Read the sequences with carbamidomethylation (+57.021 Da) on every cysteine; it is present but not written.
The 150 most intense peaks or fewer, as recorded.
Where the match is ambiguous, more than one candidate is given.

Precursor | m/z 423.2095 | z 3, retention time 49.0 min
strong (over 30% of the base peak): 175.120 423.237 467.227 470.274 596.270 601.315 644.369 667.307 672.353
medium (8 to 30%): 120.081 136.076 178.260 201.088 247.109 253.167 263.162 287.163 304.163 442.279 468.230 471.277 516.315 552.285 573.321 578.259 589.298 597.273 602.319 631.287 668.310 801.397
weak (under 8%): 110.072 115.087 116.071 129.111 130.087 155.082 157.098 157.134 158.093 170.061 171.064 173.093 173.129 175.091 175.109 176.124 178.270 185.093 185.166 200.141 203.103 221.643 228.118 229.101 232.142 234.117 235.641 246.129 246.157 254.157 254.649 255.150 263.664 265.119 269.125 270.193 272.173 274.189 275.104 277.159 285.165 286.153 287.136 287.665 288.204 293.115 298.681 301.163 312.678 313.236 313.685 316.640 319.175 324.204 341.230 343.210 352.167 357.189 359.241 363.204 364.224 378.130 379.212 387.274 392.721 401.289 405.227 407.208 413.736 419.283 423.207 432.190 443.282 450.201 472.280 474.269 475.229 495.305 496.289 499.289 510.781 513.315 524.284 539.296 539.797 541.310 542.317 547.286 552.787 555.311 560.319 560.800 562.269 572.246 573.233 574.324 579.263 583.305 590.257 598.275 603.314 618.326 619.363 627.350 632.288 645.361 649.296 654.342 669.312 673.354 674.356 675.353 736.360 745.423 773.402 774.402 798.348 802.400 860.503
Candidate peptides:
1. LRAEMAEYER | 99%
Modifications: none
Chemical formula: C53H86N16O18S
Monoisotopic mass: 1266.6027 Da
Mass error: +3.2 ppm
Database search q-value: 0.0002
Taxon: Rhizobium etli
Ions assigned:
- immonium Y, 136.076
- y1-NH3, 158.093
- internal-AE-CO, 173.093
- y1, 175.120
- y1 isotope, 176.124
- internal-AE, 201.088
- y3++, 234.117
- b4++, 235.641
- b2-NH3, 253.167
- internal-EY-CO, 265.119
- b2, 270.193
- internal-EY-H2O, 275.104
- y2-H2O, 286.153
- y2-NH3, 287.136
- internal-EY, 293.115
- b5++, 301.163
- y2, 304.163
- a3, 313.236
- b3-NH3, 324.204
- b3, 341.230
- internal-RAE, 357.189
- prec+++, 423.207
- a4, 442.279
- a4 isotope, 443.282
- y3-NH3, 450.201
- y3, 467.227
- y3 isotope, 468.230
- b4, 470.274
- b4 isotope, 471.277
- b4 2nd isotope, 472.280
- a5, 573.321
- a5 isotope, 574.324
- y4-H2O, 578.259
- y4-H2O isotope, 579.263
- b5-H2O, 583.305
- y4, 596.270
- y4 isotope, 597.273
- y4 2nd isotope, 598.275
- b5, 601.315
- b5 isotope, 602.319
- y5-H2O, 649.296
- b6-H2O, 654.342
- y5, 667.307
- y5 isotope, 668.310
- y5 2nd isotope, 669.312
- b6, 672.353
- b6 isotope, 673.354
- b6 2nd isotope, 674.356
- b6 3rd isotope, 675.353
- a7, 773.402
- a7 isotope, 774.402
- y6, 798.348
- b7, 801.397
- b7 isotope, 802.400

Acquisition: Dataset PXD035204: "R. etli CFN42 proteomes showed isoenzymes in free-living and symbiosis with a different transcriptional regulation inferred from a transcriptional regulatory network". In terms of species, the sample is from Rhizobium etli CFN 42. Sample details: strain: CFN42; material: bacteroids from root nodules; setting: symbiosis with Phaseolus vulgaris; time: 18 days post-inoculation. Proteolysis: trypsin. Note that the data were acquired on LTQ with HCD fragmentation.